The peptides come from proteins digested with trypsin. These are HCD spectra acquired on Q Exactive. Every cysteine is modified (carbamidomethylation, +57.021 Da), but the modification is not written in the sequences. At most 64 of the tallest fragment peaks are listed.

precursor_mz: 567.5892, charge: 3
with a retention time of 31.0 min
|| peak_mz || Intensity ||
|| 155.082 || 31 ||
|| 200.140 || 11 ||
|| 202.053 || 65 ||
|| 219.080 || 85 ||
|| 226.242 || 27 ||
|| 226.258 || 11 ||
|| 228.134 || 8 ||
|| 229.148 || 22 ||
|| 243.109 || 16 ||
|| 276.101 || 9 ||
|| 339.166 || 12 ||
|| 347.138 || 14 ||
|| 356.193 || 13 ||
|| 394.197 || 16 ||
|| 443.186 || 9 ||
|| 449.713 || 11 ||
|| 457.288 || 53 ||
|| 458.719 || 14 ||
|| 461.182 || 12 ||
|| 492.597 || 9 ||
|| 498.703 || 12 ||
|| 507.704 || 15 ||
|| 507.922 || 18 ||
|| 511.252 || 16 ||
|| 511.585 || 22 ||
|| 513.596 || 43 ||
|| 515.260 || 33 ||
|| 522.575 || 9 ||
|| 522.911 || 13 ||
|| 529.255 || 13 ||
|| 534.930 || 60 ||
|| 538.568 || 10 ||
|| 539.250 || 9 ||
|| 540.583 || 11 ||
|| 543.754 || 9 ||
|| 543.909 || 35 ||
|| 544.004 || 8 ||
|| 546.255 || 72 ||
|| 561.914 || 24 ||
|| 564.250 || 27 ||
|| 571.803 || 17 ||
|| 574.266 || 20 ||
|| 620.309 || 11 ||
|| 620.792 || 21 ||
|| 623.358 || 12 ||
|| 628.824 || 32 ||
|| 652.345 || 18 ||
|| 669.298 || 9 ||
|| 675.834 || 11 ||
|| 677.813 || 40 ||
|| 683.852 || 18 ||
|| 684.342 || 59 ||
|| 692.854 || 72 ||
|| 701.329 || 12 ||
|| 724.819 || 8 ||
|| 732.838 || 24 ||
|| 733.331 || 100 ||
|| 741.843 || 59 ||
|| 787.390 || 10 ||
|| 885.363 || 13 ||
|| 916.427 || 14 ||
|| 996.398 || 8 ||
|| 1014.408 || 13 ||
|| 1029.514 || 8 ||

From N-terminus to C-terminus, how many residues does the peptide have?
It has 14 residues.

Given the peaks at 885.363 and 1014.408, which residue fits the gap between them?
That is a gap of 129.045, so it matches glutamate (E) (residue mass 129.043).

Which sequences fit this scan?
{"AM(ox)QNLIENM(ox)S(ph)PGRK": "99%"}

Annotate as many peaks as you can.
457.29: y4; 229.15: y4²⁺; 885.36: y7; 443.19: y7²⁺; 1014.41: y8; 507.70: y8²⁺; 564.25: y9²⁺; 620.79: y10²⁺; 677.81: y11²⁺; 741.84: y12²⁺; 543.91: y13³⁺; 219.08: b2; 347.14: b3; 461.18: b4; 574.27: b5; 787.39: y7-H3PO4; 394.20: y7-H3PO4²⁺; 916.43: y8-H3PO4; 996.40: y8-H2O; 458.72: y8-H3PO4²⁺; 498.70: y8-H2O²⁺; 1029.51: y9-H3PO4; 515.26: y9-H3PO4²⁺; 571.80: y10-H3PO4²⁺; 628.82: y11-H3PO4²⁺; 669.30: y11-NH3²⁺; 692.85: y12-H3PO4²⁺; 732.84: y12-H2O²⁺; 733.33: y12-NH3²⁺; 155.08: b2-CH4SO; 534.93: p-H3PO4³⁺; 546.26: p-CH4SO³⁺; 561.91: p-NH3³⁺; 200.14: int(NL-CO); 228.13: int(NL); 243.11: int(QN); 276.10: int(M(ox)Q); 356.19: int(QNL)